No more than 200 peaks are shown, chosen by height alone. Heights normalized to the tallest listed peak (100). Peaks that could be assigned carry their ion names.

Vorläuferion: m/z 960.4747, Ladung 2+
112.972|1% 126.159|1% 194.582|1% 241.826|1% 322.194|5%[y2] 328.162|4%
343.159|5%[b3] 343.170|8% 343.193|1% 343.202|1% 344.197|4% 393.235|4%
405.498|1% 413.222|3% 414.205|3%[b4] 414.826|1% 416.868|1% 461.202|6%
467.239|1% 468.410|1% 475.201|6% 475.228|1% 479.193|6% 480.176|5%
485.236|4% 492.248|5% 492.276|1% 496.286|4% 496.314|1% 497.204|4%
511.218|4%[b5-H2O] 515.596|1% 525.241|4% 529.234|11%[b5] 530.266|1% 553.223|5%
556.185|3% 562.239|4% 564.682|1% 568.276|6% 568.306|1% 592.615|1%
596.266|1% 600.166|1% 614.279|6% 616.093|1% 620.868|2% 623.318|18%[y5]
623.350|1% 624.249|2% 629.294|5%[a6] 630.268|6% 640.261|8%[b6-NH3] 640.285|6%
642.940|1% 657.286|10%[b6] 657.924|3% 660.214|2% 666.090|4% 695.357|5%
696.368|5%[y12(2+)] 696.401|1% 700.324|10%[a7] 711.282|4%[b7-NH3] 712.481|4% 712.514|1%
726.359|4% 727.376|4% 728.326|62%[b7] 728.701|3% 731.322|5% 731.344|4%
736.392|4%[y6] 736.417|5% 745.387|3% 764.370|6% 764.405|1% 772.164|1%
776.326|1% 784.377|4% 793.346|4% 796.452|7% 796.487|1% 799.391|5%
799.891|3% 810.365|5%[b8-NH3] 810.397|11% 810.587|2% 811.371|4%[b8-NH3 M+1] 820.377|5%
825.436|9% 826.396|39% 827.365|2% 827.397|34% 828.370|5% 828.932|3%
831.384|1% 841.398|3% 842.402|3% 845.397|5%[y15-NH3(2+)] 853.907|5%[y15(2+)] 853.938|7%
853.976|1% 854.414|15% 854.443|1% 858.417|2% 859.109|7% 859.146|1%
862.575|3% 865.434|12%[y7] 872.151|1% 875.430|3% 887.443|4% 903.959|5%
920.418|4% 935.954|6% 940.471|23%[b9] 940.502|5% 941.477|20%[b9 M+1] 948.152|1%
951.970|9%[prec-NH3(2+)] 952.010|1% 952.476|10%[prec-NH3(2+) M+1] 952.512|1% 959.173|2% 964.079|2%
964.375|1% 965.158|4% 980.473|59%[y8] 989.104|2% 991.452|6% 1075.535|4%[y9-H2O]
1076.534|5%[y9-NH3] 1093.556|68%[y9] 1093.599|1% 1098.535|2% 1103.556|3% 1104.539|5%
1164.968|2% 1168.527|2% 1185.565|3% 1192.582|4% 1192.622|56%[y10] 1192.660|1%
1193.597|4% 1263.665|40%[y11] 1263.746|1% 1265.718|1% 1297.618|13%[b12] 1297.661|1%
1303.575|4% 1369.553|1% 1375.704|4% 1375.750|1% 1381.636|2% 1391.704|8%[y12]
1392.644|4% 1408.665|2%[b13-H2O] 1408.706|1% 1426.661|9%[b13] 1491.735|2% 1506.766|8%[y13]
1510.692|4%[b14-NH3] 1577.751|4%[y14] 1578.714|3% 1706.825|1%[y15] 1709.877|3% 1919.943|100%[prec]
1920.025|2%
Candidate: NVEADQAVIDELETAFR (very strong)
Molecular formula: C82H130N22O31 | Theoretical neutral mass: 1918.9272 Da | Precursor mass error: +4.0 ppm | Explained intensity: 58% | Order taken from the database: N1-V2, T14-A15, F16-R17

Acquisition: Recorded for this sample: organism: Vibrio parahaemolyticus; strain: RIMD2210633. The peptides result from digestion with trypsin.